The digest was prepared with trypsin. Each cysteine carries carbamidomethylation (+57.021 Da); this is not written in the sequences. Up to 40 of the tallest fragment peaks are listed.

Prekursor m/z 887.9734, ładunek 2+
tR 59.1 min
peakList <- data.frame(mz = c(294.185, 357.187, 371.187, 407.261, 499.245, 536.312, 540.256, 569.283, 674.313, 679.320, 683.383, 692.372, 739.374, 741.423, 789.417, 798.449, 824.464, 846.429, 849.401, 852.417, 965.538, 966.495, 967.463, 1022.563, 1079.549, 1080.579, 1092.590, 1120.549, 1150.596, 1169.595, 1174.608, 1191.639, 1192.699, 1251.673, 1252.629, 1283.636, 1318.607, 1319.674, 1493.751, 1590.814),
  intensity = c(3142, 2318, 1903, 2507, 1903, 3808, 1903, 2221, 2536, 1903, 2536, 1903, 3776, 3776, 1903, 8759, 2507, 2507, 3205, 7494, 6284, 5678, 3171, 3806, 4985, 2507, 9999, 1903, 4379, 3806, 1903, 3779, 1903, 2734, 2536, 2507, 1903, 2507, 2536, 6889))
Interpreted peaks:
y7: 741.42
y8 +G: 798.45
y10 +FF: 1092.59
y11 +V: 1191.64
y14 +SSQ: 1493.75
y15 +P: 1590.81
b7: 683.38
y11-NH3: 1174.61
Assignment: LAPSSQVFFGPALDAVR [90%]
Mods: none; Elemental formula: C82H127N21O23; Calculated monoisotopic mass: 1773.9414 Da; Precursor mass error: -5.1 ppm; Explained intensity: 29%; Backbone bonds with an ion: 6 of 16